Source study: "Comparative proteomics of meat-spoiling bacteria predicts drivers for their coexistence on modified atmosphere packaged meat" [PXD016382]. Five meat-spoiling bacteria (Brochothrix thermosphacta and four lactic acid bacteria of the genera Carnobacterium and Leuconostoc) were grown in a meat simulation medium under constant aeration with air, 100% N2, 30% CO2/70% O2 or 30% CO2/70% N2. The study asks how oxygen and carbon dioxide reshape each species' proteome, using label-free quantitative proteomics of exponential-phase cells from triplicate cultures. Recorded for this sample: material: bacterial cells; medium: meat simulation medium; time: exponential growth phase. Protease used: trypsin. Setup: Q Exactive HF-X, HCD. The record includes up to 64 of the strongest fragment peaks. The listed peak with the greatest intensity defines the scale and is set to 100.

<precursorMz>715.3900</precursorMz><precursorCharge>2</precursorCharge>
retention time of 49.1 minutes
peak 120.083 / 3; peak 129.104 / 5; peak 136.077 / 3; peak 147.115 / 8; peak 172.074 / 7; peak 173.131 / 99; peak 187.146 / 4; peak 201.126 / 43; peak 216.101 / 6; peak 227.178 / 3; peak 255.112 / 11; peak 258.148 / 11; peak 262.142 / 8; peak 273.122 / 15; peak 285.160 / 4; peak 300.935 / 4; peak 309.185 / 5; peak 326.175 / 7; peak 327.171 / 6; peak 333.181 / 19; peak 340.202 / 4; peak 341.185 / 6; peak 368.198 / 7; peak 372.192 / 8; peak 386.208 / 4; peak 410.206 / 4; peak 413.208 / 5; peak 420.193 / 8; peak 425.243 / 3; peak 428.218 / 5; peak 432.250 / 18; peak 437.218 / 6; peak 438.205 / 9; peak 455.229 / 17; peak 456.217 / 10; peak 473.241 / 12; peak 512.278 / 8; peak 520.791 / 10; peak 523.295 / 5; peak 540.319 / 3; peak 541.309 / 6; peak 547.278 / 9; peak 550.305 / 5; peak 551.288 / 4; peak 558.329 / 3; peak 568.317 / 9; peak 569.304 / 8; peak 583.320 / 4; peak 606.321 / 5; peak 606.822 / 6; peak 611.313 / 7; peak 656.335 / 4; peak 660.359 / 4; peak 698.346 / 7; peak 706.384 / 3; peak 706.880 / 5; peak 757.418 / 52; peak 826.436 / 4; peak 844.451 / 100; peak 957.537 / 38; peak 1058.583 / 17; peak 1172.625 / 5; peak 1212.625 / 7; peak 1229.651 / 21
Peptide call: SLGNTISPLDVADK, probability 99%
Modified residues: none; Chemical formula: C61H104N16O23; Calculated monoisotopic mass: 1428.7460 Da; Matched intensity: 84%; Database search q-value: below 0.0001; Stretches of unproven order: S1-L2
What each peak is:
peak 120.083 / 3 (?); peak 129.104 / 5 (y1-H2O); peak 136.077 / 3 (?); peak 147.115 / 8 (y1); peak 172.074 / 7 (int. GN); peak 173.131 / 99 (a2); peak 187.146 / 4 (?); peak 201.126 / 43 (b2); peak 216.101 / 6 (int. NT); peak 227.178 / 3 (?); peak 255.112 / 11 (int. GNT-H2O); peak 258.148 / 11 (b3); peak 262.142 / 8 (y2); peak 273.122 / 15 (int. GNT); peak 285.160 / 4 (int. LGN); peak 300.935 / 4 (?); peak 309.185 / 5 (?); peak 326.175 / 7 (int. PLD); peak 327.171 / 6 (?); peak 333.181 / 19 (y3); peak 340.202 / 4 (?); peak 341.185 / 6 (?); peak 368.198 / 7 (?); peak 372.192 / 8 (b4); peak 386.208 / 4 (int. LGNT); peak 410.206 / 4 (?); peak 413.208 / 5 (int. SPLD); peak 420.193 / 8 (?); peak 425.243 / 3 (int. PLDV); peak 428.218 / 5 (?); peak 432.250 / 18 (y4); peak 437.218 / 6 (?); peak 438.205 / 9 (?); peak 455.229 / 17 (b5-H2O); peak 456.217 / 10 (b5-NH3); peak 473.241 / 12 (b5); peak 512.278 / 8 (?); peak 520.791 / 10 (y10-H2O(2+)); peak 523.295 / 5 (?); peak 540.319 / 3 (?); peak 541.309 / 6 (?); peak 547.278 / 9 (y5); peak 550.305 / 5 (?); peak 551.288 / 4 (?); peak 558.329 / 3 (?); peak 568.317 / 9 (b6-H2O); peak 569.304 / 8 (b6-NH3); peak 583.320 / 4 (?); peak 606.321 / 5 (y12-H2O(2+)); peak 606.822 / 6 (y12-NH3(2+)); peak 611.313 / 7 (int. PLDVAD); peak 656.335 / 4 (b7-NH3); peak 660.359 / 4 (y6); peak 698.346 / 7 (?); peak 706.384 / 3 (p-H2O(2+)); peak 706.880 / 5 (p-NH3(2+)); peak 757.418 / 52 (y7); peak 826.436 / 4 (y8-H2O); peak 844.451 / 100 (y8); peak 957.537 / 38 (y9); peak 1058.583 / 17 (y10); peak 1172.625 / 5 (y11); peak 1212.625 / 7 (y12-NH3); peak 1229.651 / 21 (y12)